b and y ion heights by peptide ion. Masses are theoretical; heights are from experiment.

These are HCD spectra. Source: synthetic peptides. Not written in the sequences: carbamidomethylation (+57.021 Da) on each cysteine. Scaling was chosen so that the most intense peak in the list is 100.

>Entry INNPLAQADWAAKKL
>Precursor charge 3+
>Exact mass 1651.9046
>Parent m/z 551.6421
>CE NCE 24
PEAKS
[1101.605, 3](y10) [1030.568, 2](y9) [902.509, 3](y8) [831.472, 2](y7) [770.418, 57](y14 2+) [761.412, 3](b14 2+) [716.445, 5](y6) [713.396, 90](y13 2+) [656.375, 100](y12 2+) [607.848, 9](y11 2+)
[552.314, 25](b5) [551.306, 44](y10 2+) [530.366, 3](y5) [515.788, 2](y9 2+) [459.329, 2](y4) [451.758, 2](y8 2+) [439.230, 1](b4) [388.292, 2](y3) [358.726, 5](y6 2+) [342.177, 17](b3)
[260.197, 6](y2) [228.134, 45](b2) [132.102, 11](y1)

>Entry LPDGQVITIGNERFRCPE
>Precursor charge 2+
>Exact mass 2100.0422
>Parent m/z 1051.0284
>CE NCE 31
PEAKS
[994.486, 12](y17 2+) [993.457, 2](y7) [977.502, 2](b17 2+) [945.960, 13](y16 2+) [928.975, 3](b16 2+) [888.446, 100](y15 2+) [864.414, 6](y6) [859.936, 3](y14 2+) [848.960, 7](b15 2+) [824.451, 5](b8)
[746.372, 4](y12 2+) [723.404, 4](b7) [708.313, 8](y5) [689.830, 4](y11 2+) [610.320, 16](b6) [582.764, 2](y9 2+) [561.245, 3](y4) [511.251, 13](b5) [405.144, 4](y3) [326.171, 3](b3)
[245.113, 7](y2) [211.144, 2](b2) [148.060, 2](y1)

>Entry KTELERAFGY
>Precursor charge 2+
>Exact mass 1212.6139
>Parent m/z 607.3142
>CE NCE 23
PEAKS
[1085.526, 100](y9) [984.479, 45](y8) [855.436, 19](y7) [828.457, 5](b7) [757.420, 3](b6) [742.352, 13](y6) [613.309, 11](y5) [601.319, 4](b5) [543.267, 3](y9 2+) [516.777, 17](b9 2+)
[488.267, 35](b8 2+) [472.277, 5](b4) [457.208, 2](y4) [386.171, 5](y3) [359.193, 6](b3) [239.103, 54](y2) [230.150, 13](b2) [182.081, 26](y1)

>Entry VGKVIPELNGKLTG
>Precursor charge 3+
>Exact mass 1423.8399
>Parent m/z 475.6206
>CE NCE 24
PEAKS
[928.510, 4](y9) [836.524, 11](b8) [831.457, 5](y8) [723.440, 93](b7) [702.414, 28](y7) [675.411, 6](b13 2+) [663.393, 19](y13 2+) [634.882, 3](y12 2+) [624.887, 12](b12 2+) [594.397, 4](b6)
[589.330, 100](y6) [568.345, 3](b11 2+) [521.301, 2](y10 2+) [497.345, 73](b5) [475.287, 86](y5) [464.759, 52](y9 2+) [418.766, 17](b8 2+) [418.266, 5](y4) [384.261, 14](b4) [362.224, 38](b7 2+)
[351.711, 24](y7 2+) [297.702, 23](b6 2+) [295.169, 12](y6 2+) [290.171, 2](y3) [285.192, 8](b3) [249.176, 2](b5 2+) [177.087, 13](y2) [157.097, 5](b2)

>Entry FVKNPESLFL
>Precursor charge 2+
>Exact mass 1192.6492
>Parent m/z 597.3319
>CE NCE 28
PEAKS
[1062.562, 12](b9) [1046.588, 3](y9) [947.520, 35](y8) [915.493, 78](b8) [819.425, 2](y7) [802.409, 20](b7) [715.377, 8](b6) [705.382, 9](y6) [531.785, 11](b9 2+) [489.282, 13](b4)
[479.286, 1](y4) [458.250, 19](b8 2+) [401.708, 14](b7 2+) [392.254, 1](y3) [375.239, 3](b3) [358.192, 3](b6 2+) [279.170, 100](y2) [247.144, 17](b2) [132.102, 14](y1)

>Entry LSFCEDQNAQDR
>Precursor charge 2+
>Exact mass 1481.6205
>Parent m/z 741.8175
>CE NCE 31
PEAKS
[1369.544, 13](y11) [1282.512, 24](y10) [1135.443, 74](y9) [975.413, 100](y8) [846.370, 79](y7) [731.343, 46](y6) [641.759, 14](y10 2+) [637.265, 2](b5) [603.284, 39](y5) [568.225, 24](y9 2+)
[489.242, 30](y4) [418.204, 23](y3) [348.192, 2](b3) [290.146, 19](y2) [201.123, 18](b2) [175.119, 26](y1)

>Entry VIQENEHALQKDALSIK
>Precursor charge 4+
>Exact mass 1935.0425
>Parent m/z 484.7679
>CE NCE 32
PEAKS
[1086.652, 22](y10) [1015.615, 30](y9) [902.531, 35](y8) [862.452, 39](y15 2+) [798.423, 100](y14 2+) [774.472, 78](y7) [733.902, 57](y13 2+) [676.880, 26](y12 2+) [646.377, 100](y6) [612.999, 13](y16 3+)
[612.359, 70](y11 2+) [575.304, 17](y15 3+) [543.830, 39](y10 2+) [532.618, 4](y14 3+) [531.350, 61](y5) [508.311, 17](y9 2+) [489.604, 17](y13 3+) [460.313, 30](y4) [387.740, 22](y7 2+) [347.229, 57](y3)
[260.197, 35](y2) [213.160, 57](b2) [147.113, 96](y1)

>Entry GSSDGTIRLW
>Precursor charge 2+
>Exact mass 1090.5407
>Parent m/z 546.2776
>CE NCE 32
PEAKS
[947.495, 32](y8) [887.458, 9](b9) [860.462, 50](y7) [774.374, 13](b8) [745.436, 100](y6) [688.414, 33](y5) [587.366, 48](y4) [474.282, 33](y3) [347.120, 5](b4) [318.181, 9](y2)
[205.097, 25](y1) [145.061, 21](b2)

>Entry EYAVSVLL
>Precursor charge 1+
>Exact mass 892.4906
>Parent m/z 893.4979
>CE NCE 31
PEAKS
[649.319, 15](b6) [550.251, 25](b5) [463.219, 26](b4) [364.150, 100](b3) [293.113, 49](b2) [245.186, 24](y2)

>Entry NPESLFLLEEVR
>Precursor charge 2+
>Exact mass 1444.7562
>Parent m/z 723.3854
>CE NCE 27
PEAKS
[1234.668, 18](y10) [1172.583, 1](b10) [1105.625, 65](y9) [1043.541, 1](b9) [1018.593, 31](y8) [914.498, 3](b8) [905.509, 100](y7) [801.414, 8](b7) [758.441, 68](y6) [688.330, 14](b6)
[666.364, 41](y11 2+) [645.357, 58](y5) [617.838, 1](y10 2+) [541.262, 10](b5) [532.273, 38](y4) [428.178, 17](b4) [403.230, 15](y3) [341.146, 25](b3) [274.187, 11](y2) [212.103, 31](b2)
[175.119, 9](y1)

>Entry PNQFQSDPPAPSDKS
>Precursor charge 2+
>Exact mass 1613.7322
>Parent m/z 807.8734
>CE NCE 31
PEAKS
[1403.644, 2](y13) [1275.585, 7](y12) [1128.517, 3](y11) [1082.490, 10](b10) [1011.453, 1](b9) [1000.458, 5](y10) [914.400, 1](b8) [913.426, 2](y9) [817.348, 30](b7) [798.399, 100](y8)
[702.321, 4](b6) [701.346, 7](y7) [615.289, 7](b5) [604.294, 5](y6) [533.257, 41](y5) [487.230, 10](b4) [436.204, 2](y4) [349.172, 3](y3) [340.162, 25](b3) [234.145, 5](y2)
[212.103, 16](b2)

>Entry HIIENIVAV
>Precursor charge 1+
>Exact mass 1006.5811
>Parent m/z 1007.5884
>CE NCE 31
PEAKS
[890.509, 24](b8) [819.472, 45](b7) [720.404, 97](b6) [607.320, 100](b5) [493.277, 36](b4) [364.234, 47](b3) [251.150, 92](b2)

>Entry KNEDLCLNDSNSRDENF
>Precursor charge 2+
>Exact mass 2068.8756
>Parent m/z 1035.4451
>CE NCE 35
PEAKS
[1583.675, 5](y13) [1470.591, 23](y12) [1310.561, 36](y11) [1197.477, 61](y10) [1102.483, 10](b9) [1083.434, 31](y9) [987.456, 4](b8) [968.407, 100](y8) [952.906, 8](b16 2+) [895.884, 5](b15 2+)
[881.375, 13](y7) [873.413, 9](b7) [831.363, 7](b14 2+) [767.332, 19](y6) [760.329, 15](b6) [680.300, 13](y5) [652.283, 3](b11 2+) [600.299, 23](b5) [524.199, 3](y4) [487.215, 52](b4)
[409.172, 4](y3) [372.188, 29](b3) [280.129, 5](y2) [243.145, 23](b2) [166.086, 4](y1)